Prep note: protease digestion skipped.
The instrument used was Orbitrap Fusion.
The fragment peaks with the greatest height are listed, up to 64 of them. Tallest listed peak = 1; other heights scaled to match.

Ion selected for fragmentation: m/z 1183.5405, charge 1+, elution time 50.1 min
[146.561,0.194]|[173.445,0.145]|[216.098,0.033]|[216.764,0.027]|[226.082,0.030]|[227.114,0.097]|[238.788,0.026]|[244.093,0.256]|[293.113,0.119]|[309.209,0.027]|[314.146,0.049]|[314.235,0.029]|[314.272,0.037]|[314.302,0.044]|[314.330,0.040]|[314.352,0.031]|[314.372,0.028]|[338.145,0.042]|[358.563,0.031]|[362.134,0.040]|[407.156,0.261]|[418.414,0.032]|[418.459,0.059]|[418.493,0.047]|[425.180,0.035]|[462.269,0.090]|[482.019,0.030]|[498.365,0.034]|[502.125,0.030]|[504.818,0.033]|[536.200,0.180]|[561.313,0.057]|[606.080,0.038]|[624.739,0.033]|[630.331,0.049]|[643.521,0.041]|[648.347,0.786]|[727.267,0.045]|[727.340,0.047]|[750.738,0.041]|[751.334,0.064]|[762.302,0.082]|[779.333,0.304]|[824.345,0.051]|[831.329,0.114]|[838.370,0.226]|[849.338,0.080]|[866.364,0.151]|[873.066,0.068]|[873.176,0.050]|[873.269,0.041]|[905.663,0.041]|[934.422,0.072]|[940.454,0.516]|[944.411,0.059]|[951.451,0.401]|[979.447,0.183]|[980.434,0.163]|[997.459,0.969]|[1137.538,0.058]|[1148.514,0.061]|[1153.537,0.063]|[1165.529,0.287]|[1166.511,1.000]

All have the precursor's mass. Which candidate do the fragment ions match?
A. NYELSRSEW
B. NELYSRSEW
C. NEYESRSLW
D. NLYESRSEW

Answer: C
Matched b and y fragment ions: 2 for A, 3 for B, 9 for C and 1 for D.

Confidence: 99%
Explained peaks: p-NH3 1166.51, y5 648.35, y7 940.45, a8 951.45, b6 779.33, p-H2O 1165.53, b3 407.16, b2 244.09, a7 838.37, b8 979.45, b4 536.20, b7 866.36, internal EY 293.11, b6-NH3 762.30, b7-NH3 849.34, a6 751.33, y4 561.31, y5-H2O 630.33, a2 216.10